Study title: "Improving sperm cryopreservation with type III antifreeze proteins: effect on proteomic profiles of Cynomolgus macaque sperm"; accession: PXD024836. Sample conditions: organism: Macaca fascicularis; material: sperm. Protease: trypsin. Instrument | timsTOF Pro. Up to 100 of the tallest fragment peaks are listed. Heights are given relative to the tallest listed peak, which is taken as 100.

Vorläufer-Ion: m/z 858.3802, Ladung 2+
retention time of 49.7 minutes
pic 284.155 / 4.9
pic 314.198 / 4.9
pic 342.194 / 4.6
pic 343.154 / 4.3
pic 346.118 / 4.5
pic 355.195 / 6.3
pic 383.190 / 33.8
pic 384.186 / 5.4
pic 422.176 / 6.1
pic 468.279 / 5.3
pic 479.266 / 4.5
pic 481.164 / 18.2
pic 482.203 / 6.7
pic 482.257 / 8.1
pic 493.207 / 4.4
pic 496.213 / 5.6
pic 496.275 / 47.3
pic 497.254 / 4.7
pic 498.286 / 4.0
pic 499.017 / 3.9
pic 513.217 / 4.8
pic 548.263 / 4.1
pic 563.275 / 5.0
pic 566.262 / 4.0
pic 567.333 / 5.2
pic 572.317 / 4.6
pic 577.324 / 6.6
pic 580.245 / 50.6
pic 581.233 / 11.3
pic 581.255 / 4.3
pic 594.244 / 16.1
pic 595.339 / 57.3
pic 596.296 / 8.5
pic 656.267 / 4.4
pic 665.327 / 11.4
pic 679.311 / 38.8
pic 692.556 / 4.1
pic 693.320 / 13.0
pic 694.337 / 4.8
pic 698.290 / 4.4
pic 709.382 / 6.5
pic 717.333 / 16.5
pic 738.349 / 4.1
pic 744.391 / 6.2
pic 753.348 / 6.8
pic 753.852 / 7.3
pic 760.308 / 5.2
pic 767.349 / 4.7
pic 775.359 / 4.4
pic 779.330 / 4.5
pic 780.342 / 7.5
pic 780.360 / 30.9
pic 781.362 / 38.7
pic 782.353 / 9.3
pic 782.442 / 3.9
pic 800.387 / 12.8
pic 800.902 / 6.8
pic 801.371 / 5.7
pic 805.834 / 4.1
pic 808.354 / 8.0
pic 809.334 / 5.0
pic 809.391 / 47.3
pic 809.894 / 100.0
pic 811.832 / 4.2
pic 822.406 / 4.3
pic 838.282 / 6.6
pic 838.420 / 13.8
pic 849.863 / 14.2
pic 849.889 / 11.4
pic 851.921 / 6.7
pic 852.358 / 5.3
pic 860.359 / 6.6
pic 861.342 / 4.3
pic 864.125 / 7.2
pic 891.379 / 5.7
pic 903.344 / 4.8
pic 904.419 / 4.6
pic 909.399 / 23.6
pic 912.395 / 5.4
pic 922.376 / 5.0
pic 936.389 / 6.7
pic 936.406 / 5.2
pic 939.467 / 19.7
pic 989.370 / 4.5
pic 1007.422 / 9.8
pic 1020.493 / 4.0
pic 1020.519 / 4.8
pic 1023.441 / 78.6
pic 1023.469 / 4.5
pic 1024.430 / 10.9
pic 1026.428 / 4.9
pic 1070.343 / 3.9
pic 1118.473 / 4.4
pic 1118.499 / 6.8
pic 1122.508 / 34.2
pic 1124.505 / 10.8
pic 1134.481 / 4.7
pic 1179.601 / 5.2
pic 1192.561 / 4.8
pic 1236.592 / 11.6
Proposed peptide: IAS[Phospho]ELVNETVSAC[Carbamidomethyl]SR
How sure: 95%
PTMs: phosphorylation on S3 and carbamidomethylation on C13 | Chemical formula: C66H115N20O29PS | Measured neutral mass: 1714.746 Da | Stretches of unproven order: I1-E4, S11-A12, C13-R15
Matched peaks: 422.176 y3; 580.245 y5; 679.311 y6; 780.360 y7; 909.399 y8; 1023.441 y9; 1122.508 y10; 481.164 b4; 594.244 b5; 693.320 b6; 936.389 b8; 717.333 y13-H3PO4++; 383.190 b4-H3PO4; 496.275 b5-H3PO4; 595.339 b6-H3PO4; 709.382 b7-H3PO4; 838.420 b8-H3PO4; 939.467 b9-H3PO4; 1118.499 b10-H2O; 809.391 precursor-H3PO4++; 849.863 precursor-NH3++